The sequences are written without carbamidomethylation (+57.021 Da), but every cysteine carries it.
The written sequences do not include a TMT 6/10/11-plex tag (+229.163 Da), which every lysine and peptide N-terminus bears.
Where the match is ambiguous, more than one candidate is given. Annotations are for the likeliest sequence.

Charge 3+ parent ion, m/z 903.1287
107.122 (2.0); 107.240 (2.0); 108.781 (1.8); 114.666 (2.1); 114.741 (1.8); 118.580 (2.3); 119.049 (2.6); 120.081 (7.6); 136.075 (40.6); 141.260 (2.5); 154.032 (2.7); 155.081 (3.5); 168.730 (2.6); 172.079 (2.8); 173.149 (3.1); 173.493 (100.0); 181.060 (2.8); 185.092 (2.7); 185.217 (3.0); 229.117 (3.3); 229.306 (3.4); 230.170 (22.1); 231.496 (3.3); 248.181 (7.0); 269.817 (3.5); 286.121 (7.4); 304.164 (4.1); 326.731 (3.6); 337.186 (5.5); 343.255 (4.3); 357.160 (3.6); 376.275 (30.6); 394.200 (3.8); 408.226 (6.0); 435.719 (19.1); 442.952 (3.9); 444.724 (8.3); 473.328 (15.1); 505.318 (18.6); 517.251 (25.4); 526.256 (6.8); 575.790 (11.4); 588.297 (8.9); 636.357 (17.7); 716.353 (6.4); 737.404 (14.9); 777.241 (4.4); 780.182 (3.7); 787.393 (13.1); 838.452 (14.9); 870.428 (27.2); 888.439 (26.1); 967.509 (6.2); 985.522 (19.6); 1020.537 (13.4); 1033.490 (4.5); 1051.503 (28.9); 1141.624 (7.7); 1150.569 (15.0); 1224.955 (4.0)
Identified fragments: {"y1+ +K": 376.275, "y2+ +E": 505.318, "y3+ +M": 636.357, "y4+ +T": 737.404, "y5+ +T": 838.452, "y6+ +F": 985.522, "b3+ +WGD": 588.297, "b5+ +AG": 716.353, "b6+ +A": 787.393, "b7+ +T": 888.439, "b8+ +Y": 1051.503, "b9+ +V": 1150.569, "y6-H2O+": 967.509, "b7-H2O+": 870.428, "b8-H2O+": 1033.490, "internal-VE": 229.117, "internal-GVF": 304.164, "immonium F": 120.081, "immonium Y": 136.075, "cleaved tag": 230.170}
Peptide call: WGDAGATYVVESTGVFTTMEK (0.99)
Modified residues: only the fixed ones; Theoretical neutral mass: 2706.3617 Da; Precursor mass error: +1.0 ppm; Bonds covered: 12 of 20; Observed mass: 2706.364 Da; Order taken from the database: W1-D3, A4-G5, V10-V15

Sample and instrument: Species sampled: Sus scrofa domesticus. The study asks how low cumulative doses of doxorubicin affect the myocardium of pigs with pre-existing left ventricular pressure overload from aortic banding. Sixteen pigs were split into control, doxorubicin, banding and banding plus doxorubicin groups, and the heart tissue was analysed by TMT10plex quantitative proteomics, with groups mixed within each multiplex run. The proteins had been digested by trypsin. Acquired on Orbitrap Fusion with HCD.